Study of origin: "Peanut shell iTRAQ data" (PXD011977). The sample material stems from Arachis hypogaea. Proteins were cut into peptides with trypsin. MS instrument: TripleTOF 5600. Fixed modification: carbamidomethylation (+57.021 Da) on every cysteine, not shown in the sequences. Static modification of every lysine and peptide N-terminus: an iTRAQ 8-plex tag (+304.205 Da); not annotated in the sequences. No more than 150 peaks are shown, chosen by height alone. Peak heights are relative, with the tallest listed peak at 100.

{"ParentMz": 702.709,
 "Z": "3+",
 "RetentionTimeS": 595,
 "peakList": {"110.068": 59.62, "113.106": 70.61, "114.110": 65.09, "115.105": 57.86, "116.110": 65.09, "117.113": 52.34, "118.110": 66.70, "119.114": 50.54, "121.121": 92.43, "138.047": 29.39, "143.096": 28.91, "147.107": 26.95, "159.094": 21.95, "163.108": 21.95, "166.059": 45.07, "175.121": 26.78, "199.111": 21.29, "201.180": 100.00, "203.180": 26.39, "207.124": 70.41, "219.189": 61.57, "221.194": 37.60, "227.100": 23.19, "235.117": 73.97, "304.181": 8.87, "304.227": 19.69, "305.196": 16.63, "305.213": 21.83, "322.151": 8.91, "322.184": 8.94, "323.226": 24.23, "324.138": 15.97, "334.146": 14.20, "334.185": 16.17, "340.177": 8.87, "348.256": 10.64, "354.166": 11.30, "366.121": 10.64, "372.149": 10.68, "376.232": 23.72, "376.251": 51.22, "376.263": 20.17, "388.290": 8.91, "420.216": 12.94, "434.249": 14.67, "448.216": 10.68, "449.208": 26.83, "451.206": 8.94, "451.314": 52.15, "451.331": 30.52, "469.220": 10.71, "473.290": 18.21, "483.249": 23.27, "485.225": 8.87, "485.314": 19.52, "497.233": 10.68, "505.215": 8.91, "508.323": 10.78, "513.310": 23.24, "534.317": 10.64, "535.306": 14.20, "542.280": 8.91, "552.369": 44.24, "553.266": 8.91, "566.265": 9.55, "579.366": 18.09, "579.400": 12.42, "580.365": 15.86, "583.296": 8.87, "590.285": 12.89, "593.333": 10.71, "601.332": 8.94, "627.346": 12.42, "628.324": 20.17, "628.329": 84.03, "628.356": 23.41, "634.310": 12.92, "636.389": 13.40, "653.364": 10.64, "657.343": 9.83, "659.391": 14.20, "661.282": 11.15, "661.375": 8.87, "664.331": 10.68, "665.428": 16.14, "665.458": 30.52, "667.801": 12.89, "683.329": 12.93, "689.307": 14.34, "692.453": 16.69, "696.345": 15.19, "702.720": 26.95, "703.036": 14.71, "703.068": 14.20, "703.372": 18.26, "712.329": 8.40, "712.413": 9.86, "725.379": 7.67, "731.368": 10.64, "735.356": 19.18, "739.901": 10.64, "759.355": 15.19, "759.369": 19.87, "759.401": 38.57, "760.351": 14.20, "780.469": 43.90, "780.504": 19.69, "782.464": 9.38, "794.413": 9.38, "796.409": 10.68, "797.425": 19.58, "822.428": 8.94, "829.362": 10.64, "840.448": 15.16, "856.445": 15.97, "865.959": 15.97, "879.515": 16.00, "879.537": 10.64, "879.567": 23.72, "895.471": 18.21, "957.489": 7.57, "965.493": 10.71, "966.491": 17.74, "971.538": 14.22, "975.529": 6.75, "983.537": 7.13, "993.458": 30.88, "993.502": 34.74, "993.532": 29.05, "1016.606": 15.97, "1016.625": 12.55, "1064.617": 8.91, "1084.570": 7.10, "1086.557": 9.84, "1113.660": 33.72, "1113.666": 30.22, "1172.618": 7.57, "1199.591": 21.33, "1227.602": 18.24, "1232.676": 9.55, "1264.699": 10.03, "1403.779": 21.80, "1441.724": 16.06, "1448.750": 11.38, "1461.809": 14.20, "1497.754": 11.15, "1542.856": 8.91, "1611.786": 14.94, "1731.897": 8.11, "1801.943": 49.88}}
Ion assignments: 451.31 = y1 +K, 552.37 = y2 +T, 665.46 = y3 +L, 780.47 = y4 +D, 879.54 = y5 +V, 1016.61 = y6 +H, 1113.66 = y7 +P, 739.90 = y10 2+ +MPH, 797.43 = y11 2+ +D, 865.96 = y12 2+ +H, 376.25 = b1 +A, 513.31 = b2 +H, 628.33 = b3 +D, 759.37 = b4 +M, 856.45 = b5 +P, 993.50 = b6 +H, 1227.60 = b8 +PH, 1441.72 = b10 +VD, 1461.81 = y10-NH3, 348.26 = a1, 485.31 = a2, 965.49 = a6, 702.72 = precursor 3+, 334.19 = PHV internal, 683.33 = PHPHVD internal, 305.21 = intact tag, 113.11 = reporter ion, 114.11 = reporter ion, 115.11 = reporter ion, 116.11 = reporter ion, 117.11 = reporter ion, 118.11 = reporter ion, 119.11 = reporter ion, 121.12 = reporter ion
Best match: AHDMPHPHVDLTK (confidence 99%)
PTMs: only the fixed ones
Theoretical neutral mass: 2105.1302 Da
Matched intensity: 36%
Organism: Arachis hypogaea
Order not shown by the fragments: none